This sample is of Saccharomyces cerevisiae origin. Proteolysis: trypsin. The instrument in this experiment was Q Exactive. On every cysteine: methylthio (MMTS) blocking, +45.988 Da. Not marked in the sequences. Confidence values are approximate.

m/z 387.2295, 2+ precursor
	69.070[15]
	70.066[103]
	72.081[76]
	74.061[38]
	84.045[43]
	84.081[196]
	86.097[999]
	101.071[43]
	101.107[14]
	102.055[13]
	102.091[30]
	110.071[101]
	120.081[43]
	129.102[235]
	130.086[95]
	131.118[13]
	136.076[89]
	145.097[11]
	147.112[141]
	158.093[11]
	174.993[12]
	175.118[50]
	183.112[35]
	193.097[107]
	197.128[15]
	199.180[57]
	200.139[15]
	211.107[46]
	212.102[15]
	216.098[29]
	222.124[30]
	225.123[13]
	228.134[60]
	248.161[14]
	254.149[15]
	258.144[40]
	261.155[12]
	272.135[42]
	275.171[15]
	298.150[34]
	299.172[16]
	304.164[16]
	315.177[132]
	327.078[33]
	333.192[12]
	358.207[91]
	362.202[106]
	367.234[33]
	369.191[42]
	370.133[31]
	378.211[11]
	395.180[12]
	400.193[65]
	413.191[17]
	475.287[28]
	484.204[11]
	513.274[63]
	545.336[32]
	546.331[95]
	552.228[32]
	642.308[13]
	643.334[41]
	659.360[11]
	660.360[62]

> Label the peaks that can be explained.
imm(Q-NH3) = 84.05; imm(K-NH3) = 84.08; imm(L/I) = 86.10; imm(Q) = 101.07; imm(K) = 101.11; y1-H2O = 129.10; y1-NH3 = 130.09; y1 = 147.11; a2 = 200.14; b2-NH3 = 211.11; SQ internal = 216.10; b2 = 228.13; y2-NH3 = 258.14; y2 = 275.17; b3 = 299.17; y3 = 362.20; y4 = 475.29; y6-NH3 = 643.33; y6 = 660.36

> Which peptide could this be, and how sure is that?
LNALSQK
Reliability: 99%

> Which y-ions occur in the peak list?
y1, y2, y3, y4 and y6.

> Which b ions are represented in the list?
b2 and b3.

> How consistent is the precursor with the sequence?
The theoretical value, m/z 387.2294, yields a relative error of +0.2 ppm.